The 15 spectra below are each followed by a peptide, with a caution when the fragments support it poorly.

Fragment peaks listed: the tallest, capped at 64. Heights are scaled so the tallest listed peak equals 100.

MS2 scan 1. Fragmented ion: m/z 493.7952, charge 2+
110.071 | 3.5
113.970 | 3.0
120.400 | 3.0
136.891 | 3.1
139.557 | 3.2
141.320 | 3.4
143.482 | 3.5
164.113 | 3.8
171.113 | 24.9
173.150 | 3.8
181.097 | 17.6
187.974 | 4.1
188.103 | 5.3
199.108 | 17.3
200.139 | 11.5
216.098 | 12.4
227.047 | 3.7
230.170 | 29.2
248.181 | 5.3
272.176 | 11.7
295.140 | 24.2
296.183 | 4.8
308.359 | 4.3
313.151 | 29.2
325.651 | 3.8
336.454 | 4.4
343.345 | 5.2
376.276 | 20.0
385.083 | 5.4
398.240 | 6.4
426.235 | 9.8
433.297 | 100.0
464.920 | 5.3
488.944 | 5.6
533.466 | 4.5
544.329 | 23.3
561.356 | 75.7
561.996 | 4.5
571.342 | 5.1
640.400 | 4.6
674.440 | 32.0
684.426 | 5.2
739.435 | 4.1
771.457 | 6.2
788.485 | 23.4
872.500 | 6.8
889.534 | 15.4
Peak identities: none
Top candidate: unidentified

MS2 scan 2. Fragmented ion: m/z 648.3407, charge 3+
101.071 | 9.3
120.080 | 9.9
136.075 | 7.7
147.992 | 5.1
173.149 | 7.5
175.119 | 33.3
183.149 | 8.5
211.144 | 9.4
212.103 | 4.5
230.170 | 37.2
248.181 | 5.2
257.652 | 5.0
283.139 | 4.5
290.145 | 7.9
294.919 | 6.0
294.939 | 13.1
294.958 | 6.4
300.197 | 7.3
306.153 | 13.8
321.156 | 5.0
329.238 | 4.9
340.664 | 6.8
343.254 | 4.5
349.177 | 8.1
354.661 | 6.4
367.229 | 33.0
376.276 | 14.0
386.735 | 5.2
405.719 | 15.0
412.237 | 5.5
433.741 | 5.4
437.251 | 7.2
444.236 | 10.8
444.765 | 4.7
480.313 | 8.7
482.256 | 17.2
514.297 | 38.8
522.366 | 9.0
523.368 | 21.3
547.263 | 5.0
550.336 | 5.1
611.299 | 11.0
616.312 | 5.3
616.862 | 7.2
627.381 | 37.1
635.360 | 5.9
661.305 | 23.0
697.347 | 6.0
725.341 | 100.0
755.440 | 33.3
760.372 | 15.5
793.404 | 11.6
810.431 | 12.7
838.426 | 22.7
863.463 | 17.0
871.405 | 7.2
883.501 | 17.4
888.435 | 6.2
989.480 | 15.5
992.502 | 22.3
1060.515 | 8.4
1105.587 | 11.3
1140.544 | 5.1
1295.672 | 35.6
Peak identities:
ion	m/z
y1	175.119
y3	437.251
y4	550.336
y7	863.463
y8	992.502
y9	1105.587
b1	367.229
b2	482.256
b3	611.299
b3²⁺	306.153
b4	725.341
b5	838.426
b10²⁺	697.347
y2-NH3	321.156
b4-NH3²⁺	354.661
a5	810.431
Imm-Y	136.075
tag ion	230.170
Top candidate: (tmt)-HDENILESEPIVYR (secure, 98%)
Likely co-fragmented peptide: (tmt)-HFLQQATQVNAWDR, 3+, precursor 648.34. Ions: y2 290.145, b2 514.297, y4 547.263, b3 627.381, y5 661.305, b4 755.440, y6 760.372, b5 883.501, y7 888.435, y8 989.480, y9 1060.515

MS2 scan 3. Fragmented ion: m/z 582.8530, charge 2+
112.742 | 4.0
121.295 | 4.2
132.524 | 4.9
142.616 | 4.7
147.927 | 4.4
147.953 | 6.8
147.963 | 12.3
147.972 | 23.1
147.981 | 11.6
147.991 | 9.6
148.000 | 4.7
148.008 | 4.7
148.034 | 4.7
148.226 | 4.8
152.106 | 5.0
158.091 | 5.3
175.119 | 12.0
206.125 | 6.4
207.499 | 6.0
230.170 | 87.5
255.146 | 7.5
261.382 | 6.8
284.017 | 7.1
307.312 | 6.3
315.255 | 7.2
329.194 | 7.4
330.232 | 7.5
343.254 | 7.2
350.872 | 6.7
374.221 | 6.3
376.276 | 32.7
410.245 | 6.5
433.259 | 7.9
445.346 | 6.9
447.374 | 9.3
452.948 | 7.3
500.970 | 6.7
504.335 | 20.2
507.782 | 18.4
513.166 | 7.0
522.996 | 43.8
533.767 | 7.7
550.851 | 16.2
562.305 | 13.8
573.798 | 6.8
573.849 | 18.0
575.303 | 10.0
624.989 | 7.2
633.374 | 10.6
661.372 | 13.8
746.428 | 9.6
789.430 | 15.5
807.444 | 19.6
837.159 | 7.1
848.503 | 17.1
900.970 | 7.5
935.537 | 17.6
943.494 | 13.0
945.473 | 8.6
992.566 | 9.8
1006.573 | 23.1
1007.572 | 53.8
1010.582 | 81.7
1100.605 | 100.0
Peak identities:
ion	m/z
y1	376.276
y2	504.335
y6	848.503
b2	374.221
b4	562.305
b5	661.372
b6	789.430
a3	433.259
a5	633.374
p-H2O²⁺	573.849
tag ion	230.170
Top candidate: (tmt)-SGSTVQK(tmt) (uncertain, 55%)

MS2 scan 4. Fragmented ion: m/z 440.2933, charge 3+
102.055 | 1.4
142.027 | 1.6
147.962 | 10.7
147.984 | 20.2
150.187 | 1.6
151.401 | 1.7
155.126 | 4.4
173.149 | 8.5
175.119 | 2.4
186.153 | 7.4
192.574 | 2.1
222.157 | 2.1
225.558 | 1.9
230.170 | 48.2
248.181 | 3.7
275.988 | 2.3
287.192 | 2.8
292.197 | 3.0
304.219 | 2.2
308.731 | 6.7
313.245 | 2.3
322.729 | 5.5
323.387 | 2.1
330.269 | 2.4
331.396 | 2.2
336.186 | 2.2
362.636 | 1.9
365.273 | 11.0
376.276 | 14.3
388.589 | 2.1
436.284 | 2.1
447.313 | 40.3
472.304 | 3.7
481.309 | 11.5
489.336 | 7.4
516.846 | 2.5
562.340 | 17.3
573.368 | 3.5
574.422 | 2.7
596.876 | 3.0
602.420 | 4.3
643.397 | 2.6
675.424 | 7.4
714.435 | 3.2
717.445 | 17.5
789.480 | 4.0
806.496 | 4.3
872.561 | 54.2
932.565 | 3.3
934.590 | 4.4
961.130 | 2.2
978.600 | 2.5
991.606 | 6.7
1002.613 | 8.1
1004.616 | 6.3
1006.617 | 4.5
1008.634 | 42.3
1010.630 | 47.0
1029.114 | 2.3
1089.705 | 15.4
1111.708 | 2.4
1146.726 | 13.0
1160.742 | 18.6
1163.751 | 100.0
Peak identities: none
Top candidate: unknown

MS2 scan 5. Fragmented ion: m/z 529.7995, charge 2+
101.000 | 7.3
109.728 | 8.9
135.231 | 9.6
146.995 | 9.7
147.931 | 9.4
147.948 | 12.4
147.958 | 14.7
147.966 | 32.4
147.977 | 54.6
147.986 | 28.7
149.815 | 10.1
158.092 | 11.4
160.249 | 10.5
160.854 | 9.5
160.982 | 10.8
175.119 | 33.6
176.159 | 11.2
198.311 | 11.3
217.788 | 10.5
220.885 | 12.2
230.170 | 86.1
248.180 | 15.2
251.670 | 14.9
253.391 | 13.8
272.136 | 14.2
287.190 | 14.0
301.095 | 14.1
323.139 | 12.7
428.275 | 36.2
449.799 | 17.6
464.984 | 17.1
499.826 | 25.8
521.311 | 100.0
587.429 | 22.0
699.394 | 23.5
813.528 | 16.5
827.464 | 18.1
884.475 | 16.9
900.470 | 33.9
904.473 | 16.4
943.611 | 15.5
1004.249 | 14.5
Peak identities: none
Top candidate: not identified

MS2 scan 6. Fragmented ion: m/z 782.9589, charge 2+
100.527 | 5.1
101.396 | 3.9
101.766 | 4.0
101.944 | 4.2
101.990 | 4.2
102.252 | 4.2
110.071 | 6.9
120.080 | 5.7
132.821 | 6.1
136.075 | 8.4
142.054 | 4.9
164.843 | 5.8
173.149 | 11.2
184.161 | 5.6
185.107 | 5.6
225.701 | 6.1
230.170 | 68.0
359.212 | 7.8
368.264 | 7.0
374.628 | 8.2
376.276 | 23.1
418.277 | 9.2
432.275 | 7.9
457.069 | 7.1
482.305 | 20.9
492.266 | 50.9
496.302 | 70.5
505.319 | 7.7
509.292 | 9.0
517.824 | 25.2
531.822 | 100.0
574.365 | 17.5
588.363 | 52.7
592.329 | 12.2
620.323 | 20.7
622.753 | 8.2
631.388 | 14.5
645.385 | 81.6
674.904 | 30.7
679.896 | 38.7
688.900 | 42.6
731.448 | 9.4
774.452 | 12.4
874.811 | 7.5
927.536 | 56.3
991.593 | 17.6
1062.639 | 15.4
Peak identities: none
Top candidate: no confident match

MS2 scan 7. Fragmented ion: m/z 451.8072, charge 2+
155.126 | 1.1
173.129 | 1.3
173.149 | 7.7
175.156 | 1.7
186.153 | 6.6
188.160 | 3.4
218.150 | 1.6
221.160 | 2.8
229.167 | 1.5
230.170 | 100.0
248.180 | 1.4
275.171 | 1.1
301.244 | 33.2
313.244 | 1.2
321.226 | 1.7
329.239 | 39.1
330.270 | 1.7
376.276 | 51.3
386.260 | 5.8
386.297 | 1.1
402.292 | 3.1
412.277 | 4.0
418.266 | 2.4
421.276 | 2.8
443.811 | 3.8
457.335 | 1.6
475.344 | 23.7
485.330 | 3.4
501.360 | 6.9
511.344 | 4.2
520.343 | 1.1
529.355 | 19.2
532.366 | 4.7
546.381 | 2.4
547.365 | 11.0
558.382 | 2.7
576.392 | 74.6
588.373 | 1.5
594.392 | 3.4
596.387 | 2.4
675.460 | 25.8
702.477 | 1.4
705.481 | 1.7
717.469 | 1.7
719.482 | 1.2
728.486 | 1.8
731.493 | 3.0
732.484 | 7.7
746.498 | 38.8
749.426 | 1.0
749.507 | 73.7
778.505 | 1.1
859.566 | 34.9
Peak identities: none
Top candidate: unidentified

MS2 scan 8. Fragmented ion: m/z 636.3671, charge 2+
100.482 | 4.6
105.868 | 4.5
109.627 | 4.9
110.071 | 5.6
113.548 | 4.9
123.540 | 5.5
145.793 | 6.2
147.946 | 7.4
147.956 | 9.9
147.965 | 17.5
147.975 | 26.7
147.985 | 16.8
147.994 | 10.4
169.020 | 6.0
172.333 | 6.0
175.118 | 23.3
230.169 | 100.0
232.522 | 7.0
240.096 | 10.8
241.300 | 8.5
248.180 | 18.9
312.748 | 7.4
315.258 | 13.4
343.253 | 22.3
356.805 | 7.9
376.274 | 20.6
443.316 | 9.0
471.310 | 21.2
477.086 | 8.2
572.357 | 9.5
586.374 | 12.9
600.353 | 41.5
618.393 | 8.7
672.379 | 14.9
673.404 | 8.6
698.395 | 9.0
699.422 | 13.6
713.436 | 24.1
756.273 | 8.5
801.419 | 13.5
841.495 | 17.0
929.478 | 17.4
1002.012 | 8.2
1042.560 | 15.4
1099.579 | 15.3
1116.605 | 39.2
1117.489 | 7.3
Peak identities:
ion	m/z
y1	175.118
y5	672.379
y6	801.419
y7	929.478
b1	343.253
b2	471.310
b3	600.353
b4	713.436
b5	841.495
a1	315.258
a2	443.316
a3	572.357
tag ion	230.169
Top candidate: (tmt)-LQELQQQR (probable, 90%)

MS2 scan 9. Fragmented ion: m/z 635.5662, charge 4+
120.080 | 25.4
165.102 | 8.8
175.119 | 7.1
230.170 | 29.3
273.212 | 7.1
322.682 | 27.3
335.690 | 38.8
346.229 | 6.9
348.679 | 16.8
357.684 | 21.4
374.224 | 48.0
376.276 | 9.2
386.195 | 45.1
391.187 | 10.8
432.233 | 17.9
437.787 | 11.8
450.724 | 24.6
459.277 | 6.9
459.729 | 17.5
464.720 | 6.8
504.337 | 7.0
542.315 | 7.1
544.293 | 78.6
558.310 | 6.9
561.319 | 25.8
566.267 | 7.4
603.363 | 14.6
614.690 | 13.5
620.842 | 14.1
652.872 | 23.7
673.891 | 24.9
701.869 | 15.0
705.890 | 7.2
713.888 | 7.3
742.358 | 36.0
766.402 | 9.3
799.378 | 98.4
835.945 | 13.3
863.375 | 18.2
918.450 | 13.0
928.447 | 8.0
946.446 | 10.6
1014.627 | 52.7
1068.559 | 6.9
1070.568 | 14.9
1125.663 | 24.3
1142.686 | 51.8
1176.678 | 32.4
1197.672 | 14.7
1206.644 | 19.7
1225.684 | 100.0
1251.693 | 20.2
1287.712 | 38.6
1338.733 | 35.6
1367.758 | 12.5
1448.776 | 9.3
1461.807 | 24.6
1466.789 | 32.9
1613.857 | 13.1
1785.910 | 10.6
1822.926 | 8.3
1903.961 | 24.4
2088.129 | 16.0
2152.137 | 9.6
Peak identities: none
Top candidate: no confident match

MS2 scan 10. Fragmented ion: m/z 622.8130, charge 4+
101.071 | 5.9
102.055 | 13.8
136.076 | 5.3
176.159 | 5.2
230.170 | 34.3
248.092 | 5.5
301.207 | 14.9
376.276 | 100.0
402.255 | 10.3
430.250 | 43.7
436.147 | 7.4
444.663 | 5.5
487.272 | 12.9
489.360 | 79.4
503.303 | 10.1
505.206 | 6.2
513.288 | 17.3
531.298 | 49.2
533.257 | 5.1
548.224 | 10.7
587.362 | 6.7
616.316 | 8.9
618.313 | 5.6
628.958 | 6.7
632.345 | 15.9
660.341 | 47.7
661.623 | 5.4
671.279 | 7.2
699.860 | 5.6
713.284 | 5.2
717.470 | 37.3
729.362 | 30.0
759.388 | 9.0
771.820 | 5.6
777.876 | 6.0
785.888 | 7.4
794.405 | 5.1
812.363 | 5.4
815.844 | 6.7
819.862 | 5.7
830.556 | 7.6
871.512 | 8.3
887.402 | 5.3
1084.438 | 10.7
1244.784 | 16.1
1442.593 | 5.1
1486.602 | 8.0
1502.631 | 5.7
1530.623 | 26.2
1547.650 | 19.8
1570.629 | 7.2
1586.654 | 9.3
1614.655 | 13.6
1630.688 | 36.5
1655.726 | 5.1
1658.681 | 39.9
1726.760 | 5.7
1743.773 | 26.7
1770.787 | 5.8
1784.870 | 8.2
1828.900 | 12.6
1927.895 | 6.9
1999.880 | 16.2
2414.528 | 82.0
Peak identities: none
Top candidate: no reliable match

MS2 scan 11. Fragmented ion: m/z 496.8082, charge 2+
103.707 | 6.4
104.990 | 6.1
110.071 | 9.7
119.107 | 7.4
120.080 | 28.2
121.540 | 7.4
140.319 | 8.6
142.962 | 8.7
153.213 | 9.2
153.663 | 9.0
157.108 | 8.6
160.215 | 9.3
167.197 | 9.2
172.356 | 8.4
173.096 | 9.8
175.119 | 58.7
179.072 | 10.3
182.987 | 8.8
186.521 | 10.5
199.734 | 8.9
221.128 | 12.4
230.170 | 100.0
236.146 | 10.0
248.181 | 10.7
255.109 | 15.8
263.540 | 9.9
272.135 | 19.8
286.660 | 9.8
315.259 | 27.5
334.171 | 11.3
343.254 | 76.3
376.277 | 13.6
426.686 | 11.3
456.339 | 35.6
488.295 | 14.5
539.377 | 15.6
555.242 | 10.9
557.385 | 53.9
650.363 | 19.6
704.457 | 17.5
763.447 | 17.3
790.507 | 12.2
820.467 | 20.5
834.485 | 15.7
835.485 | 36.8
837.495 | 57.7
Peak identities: none
Top candidate: unassigned

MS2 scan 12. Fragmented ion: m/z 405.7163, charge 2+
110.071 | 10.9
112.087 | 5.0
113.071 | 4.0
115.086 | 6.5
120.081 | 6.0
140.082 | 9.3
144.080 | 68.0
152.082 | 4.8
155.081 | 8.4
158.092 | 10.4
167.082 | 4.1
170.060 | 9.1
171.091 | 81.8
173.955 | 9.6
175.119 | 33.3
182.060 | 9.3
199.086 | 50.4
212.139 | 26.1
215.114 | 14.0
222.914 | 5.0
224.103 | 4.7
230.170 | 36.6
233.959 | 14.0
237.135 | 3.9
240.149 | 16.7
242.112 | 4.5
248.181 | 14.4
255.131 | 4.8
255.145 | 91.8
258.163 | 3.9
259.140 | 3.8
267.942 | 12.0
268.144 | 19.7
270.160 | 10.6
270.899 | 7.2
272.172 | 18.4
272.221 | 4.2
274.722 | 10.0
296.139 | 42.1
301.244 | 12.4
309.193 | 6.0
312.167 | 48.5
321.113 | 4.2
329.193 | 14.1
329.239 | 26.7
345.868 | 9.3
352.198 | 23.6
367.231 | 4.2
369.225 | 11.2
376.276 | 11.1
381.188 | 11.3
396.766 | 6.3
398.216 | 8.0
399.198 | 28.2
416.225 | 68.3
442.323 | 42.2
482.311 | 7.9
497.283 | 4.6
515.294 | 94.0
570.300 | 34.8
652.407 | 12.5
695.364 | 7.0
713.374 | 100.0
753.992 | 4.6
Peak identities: none
Top candidate: none found

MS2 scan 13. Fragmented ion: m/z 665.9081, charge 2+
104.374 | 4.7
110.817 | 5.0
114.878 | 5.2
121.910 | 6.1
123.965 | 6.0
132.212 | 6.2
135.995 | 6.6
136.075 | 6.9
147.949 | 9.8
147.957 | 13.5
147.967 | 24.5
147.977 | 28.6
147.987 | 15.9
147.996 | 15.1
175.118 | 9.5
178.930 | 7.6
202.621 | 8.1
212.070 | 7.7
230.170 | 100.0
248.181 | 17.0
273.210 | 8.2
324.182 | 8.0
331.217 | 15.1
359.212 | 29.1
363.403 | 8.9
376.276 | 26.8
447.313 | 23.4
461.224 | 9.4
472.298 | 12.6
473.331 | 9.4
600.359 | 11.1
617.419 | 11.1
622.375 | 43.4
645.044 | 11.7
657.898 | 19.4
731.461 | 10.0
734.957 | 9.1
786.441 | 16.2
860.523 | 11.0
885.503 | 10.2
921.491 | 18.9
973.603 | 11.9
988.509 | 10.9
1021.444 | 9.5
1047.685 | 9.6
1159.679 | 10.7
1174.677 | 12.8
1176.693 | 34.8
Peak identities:
ion	m/z
y1	376.276
y2	447.313
y4	617.419
y5	731.461
b1	359.212
b2	472.298
b3	600.359
a1	331.217
tag ion	230.170
Top candidate: (tmt)-EIQNAVAK(tmt) (favoured, 80%)

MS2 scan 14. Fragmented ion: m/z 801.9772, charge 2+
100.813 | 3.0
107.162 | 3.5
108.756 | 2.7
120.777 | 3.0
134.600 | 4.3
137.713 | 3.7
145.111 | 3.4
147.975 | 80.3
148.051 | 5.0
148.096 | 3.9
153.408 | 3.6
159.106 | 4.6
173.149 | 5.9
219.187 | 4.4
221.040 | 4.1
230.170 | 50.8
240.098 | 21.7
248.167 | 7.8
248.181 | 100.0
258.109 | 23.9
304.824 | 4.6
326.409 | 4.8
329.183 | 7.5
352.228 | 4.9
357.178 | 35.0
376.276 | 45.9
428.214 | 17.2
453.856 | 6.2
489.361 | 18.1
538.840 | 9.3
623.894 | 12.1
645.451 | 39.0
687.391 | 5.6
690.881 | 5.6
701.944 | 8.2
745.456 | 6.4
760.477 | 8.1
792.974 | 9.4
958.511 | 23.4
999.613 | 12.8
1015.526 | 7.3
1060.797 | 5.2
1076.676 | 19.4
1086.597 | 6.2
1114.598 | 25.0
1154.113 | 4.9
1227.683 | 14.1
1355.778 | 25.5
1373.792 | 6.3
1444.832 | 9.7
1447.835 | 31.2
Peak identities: none
Top candidate: unassigned

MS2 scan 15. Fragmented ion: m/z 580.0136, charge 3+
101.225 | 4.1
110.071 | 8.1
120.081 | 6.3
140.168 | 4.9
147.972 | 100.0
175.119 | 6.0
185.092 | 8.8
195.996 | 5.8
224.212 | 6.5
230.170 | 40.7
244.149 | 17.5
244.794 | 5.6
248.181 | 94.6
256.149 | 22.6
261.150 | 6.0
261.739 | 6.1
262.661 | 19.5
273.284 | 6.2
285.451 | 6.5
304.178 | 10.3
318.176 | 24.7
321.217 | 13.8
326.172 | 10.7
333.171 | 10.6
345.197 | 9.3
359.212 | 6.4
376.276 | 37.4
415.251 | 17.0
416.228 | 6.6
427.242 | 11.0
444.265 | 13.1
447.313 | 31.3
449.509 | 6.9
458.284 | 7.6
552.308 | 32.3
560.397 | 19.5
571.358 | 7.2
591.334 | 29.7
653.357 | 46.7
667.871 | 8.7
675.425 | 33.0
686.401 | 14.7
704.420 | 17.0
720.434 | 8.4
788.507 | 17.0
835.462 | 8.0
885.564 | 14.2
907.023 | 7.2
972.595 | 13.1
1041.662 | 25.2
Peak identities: none
Top candidate: no peptide assigned

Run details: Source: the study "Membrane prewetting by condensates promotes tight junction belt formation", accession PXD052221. This sample is of Canis lupus familiaris origin. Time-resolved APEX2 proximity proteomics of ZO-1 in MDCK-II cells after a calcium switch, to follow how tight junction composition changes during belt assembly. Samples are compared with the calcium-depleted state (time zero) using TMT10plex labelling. Cleavage enzyme: trypsin. Spectra were acquired on Orbitrap Fusion Lumos.